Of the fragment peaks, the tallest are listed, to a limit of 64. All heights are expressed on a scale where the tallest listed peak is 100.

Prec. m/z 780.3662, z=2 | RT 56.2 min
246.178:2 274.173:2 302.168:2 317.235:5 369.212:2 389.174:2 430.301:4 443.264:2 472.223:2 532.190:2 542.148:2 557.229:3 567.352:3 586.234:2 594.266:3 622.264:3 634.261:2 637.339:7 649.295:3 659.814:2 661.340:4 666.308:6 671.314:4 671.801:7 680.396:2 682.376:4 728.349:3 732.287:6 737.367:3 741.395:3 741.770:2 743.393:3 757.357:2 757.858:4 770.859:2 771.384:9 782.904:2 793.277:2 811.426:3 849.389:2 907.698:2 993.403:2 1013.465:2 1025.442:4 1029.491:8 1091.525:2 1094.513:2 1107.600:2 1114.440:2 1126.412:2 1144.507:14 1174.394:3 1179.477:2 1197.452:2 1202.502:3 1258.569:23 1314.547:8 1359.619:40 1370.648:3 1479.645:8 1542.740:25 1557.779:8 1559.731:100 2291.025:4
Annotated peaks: 1359.619 [y11], 1258.569 [y10], 1144.507 [y9], 1314.547 [b11], 1029.491 [y8], 671.801 [y11-NH3^2+], 732.287 [b6-NH3], 671.314 [y11-H2O^2+], 682.376 [y6], 430.301 [y4], 567.352 [y5], 811.426 [y7], 728.349 [y12-NH3^2+], 622.264 [b10^2+], 274.173 [a3], 246.178 [y2], 302.168 [b3]
Proposed peptides:
1) SLTNDW(diox)EDHLAVK - 90%
PTMs: dioxidation on W6
Formula: C67H102N18O25
Calculated mass: 1558.7264 Da
Precursor error: -5.4 ppm
Bonds covered: 10 of 12
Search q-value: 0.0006
Observed mass: 1558.718 Da

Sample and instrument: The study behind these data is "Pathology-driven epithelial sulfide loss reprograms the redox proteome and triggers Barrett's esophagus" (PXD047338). The material is from Homo sapiens. Experimental condition: material: esophageal biopsy. Digestion enzyme: trypsin. Note that the instrument was timsTOF Pro 2.